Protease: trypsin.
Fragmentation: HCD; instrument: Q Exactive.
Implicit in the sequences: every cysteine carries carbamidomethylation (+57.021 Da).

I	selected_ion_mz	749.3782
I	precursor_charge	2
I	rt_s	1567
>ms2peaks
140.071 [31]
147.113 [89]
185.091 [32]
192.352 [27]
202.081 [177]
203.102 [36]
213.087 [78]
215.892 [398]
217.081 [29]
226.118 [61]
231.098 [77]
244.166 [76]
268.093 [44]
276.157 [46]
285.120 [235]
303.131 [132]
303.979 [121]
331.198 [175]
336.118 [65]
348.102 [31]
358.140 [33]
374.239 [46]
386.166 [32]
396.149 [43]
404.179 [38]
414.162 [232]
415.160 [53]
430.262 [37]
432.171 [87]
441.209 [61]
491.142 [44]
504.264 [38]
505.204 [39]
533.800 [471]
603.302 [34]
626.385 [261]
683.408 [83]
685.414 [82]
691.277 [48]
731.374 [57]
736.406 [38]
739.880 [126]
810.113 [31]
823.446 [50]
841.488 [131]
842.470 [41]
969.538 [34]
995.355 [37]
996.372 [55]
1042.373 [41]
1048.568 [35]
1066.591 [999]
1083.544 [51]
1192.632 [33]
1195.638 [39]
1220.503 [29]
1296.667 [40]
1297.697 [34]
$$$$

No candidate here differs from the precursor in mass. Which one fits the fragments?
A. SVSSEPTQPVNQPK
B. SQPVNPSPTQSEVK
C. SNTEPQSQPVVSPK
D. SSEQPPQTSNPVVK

Chosen: C (SNTEPQSQPVVSPK). b and y ions with a match: 2 for A, 1 for B, 14 for C and 5 for D.

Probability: 0.99
Explained peaks: {"147.113": "y1", "185.091": "int(SP)", "202.081": "b2", "203.102": "int(TE-28)", "213.087": "int(TE-18)", "226.118": "int(PQ)", "231.098": "int(TE)", "244.166": "y2", "285.120": "b3-18", "303.131": "b3", "331.198": "y3", "404.179": "a4", "414.162": "b4-18", "430.262": "y4", "432.171": "b4", "441.209": "int(PQSQ)", "533.800": "y10^2+", "626.385": "y6", "841.488": "y8", "969.538": "y9", "1048.568": "y10-18", "1066.591": "y10", "1195.638": "y11", "1296.667": "y12"}